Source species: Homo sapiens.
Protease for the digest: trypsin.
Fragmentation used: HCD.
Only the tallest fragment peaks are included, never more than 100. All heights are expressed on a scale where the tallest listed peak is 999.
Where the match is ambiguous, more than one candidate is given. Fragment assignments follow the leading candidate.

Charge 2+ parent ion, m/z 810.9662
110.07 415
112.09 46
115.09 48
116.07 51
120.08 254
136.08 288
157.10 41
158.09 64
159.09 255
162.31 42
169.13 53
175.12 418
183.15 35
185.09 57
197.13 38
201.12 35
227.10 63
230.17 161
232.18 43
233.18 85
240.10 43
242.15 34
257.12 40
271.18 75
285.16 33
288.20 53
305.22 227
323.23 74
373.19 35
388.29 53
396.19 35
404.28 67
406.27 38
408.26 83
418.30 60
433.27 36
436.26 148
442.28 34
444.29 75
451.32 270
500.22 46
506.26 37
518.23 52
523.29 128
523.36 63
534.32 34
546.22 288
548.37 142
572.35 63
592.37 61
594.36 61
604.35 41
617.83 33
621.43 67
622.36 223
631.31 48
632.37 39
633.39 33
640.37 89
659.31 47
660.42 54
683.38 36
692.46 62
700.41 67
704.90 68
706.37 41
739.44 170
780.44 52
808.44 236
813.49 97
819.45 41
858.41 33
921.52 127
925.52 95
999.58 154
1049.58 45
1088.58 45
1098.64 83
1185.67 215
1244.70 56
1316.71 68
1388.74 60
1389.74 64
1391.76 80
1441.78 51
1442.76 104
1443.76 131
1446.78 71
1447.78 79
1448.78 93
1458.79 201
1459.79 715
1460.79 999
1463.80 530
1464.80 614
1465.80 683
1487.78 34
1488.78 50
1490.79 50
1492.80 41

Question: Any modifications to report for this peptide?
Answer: Reportable modification: yes; a TMTpro tag on the N-terminus.

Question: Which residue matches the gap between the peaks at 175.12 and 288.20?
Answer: Gap: 113.08 | Match: leucine or isoleucine (L/I) | Residue mass: 113.08

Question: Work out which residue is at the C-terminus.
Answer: Arginine, symbol R.

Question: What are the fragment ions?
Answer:
mz,ion
112.09,immonium R-NH3
158.09,y1-NH3
159.09,immonium W
175.12,y1
271.18,y2-NH3
285.16,internal QGV
288.20,y2
305.22,whole tag
373.19,internal SVW
408.26,a1
436.26,b1
444.29,y4
523.29,b2
572.35,y5
594.36,a3
604.35,b3-H2O
622.36,b3
683.38,y6-NH3
700.41,y6
780.44,a4
808.44,b4
813.49,y7
921.52,b5
999.58,y8
1049.58,b6
1098.64,y9
1185.67,y10
1316.71,b9-NH3

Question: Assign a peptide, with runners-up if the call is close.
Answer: [+304.2071]-MSVWLQQGVLR 99%

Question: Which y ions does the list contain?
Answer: y1, y2, y4, y5, y6, y7, y8, y9 and y10.